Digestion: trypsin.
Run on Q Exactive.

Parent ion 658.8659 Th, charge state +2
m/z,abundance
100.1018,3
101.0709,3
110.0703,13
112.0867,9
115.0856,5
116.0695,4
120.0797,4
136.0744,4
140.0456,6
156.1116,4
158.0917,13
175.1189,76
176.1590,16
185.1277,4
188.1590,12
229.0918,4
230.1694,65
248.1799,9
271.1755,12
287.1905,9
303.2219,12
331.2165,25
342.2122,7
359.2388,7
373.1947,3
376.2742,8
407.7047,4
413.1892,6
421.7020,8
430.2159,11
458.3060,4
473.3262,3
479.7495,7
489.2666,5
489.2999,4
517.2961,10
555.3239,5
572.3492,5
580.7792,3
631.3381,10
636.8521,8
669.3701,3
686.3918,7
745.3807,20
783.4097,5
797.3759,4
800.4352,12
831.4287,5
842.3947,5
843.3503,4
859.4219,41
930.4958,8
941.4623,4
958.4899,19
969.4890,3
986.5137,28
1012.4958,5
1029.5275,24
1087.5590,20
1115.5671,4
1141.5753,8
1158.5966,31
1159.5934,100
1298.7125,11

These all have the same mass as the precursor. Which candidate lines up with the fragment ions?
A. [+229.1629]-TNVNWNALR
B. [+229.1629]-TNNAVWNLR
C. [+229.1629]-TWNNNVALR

Which one? C, [+229.1629]-TWNNNVALR. The number of matched b and y ions is 6 for A, 4 for B and 14 for C.

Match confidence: 0.99
Peak labels: imm(R-NH3) 112.0867 | y1-NH3+ 158.0917 | y1+ 175.1189 | internal-AL 185.1277 | internal-NN 229.0918 | cleaved tag 230.1694 | y2-NH3+ 271.1755 | a1+ 303.2219 | b1+ 331.2165 | y3-NH3+ 342.2122 | y3+ 359.2388 | y4+ 458.3060 | a2+ 489.2999 | b2+ 517.2961 | y5-NH3+ 555.3239 | y5+ 572.3492 | b3+ 631.3381 | y6-NH3+ 669.3701 | y6+ 686.3918 | b4+ 745.3807 | y7-NH3+ 783.4097 | y7+ 800.4352 | a5+ 831.4287 | b5-NH3+ 842.3947 | b5+ 859.4219 | a6+ 930.4958 | b6-NH3+ 941.4623 | b6+ 958.4899 | y8-NH3+ 969.4890 | y8+ 986.5137 | b7-NH3+ 1012.4958 | b7+ 1029.5275